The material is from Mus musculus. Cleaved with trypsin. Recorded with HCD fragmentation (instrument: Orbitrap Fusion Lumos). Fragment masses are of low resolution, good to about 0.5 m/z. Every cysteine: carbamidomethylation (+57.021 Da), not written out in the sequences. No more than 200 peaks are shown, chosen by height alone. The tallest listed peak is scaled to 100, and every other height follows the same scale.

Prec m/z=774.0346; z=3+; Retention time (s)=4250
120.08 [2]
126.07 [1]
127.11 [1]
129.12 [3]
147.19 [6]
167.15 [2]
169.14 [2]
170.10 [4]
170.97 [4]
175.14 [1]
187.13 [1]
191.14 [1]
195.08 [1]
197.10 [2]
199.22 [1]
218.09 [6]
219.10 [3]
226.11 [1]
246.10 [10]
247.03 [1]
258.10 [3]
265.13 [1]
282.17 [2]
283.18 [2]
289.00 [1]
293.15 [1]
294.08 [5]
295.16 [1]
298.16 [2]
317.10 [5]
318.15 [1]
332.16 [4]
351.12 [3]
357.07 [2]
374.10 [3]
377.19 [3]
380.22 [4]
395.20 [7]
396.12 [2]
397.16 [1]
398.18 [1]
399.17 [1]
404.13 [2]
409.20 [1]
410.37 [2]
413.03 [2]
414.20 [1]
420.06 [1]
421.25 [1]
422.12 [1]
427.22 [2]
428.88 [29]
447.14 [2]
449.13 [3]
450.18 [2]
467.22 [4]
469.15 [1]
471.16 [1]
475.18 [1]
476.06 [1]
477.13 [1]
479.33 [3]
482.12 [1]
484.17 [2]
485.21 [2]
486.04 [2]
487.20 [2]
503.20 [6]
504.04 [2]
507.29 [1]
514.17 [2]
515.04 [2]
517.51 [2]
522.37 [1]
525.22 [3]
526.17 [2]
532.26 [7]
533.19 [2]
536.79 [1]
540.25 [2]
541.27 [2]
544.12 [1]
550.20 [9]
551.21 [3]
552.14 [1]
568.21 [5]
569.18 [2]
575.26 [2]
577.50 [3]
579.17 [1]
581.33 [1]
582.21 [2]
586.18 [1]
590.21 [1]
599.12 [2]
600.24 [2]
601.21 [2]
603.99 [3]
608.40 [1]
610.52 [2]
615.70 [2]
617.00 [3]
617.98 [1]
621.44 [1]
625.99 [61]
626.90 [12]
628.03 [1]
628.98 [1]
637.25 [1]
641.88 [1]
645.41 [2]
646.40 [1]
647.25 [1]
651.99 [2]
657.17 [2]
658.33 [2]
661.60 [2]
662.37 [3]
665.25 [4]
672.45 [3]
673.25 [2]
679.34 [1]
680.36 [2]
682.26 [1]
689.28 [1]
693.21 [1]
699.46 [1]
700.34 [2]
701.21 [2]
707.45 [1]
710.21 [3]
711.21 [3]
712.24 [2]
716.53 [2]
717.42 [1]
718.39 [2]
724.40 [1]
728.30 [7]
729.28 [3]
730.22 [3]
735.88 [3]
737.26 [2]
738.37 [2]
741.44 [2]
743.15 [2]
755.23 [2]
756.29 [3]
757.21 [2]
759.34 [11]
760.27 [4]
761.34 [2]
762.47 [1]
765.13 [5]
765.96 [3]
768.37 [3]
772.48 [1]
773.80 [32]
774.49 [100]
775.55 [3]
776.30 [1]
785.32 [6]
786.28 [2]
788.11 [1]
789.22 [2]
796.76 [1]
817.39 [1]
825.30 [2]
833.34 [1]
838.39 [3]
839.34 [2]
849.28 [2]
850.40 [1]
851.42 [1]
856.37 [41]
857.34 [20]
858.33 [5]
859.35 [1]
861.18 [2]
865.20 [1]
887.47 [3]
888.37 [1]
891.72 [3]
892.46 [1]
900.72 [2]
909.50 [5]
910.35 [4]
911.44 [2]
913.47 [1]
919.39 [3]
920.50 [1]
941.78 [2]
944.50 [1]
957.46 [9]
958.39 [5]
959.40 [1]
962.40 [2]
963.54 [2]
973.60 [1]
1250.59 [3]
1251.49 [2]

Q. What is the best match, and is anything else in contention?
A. NMAGEPGAGPSTPPVTPPSQDGQK (99%)

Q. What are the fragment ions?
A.
mz,ion
147.19,y(1)+
332.16,y(3)+
662.37,y(6)+
759.34,y(7)+
856.37,y(8)+
428.88,y(8)++
957.46,y(9)+
1250.59,y(12)+
625.99,y(12)++
909.50,y(19)++
246.10,b(2)+
317.10,b(3)+
374.10,b(4)+
503.20,b(5)+
600.24,b(6)+
728.30,b(8)+
785.32,b(9)+
218.09,a(2)+
504.04,b(5)+ 13C
729.28,b(8)+ 13C
760.27,y(7)+ 13C
786.28,b(9)+ 13C
857.34,y(8)+ 13C
958.39,y(9)+ 13C
1251.49,y(12)+ 13C

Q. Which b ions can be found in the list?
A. b2, b3, b4, b5, b6, b8 and b9.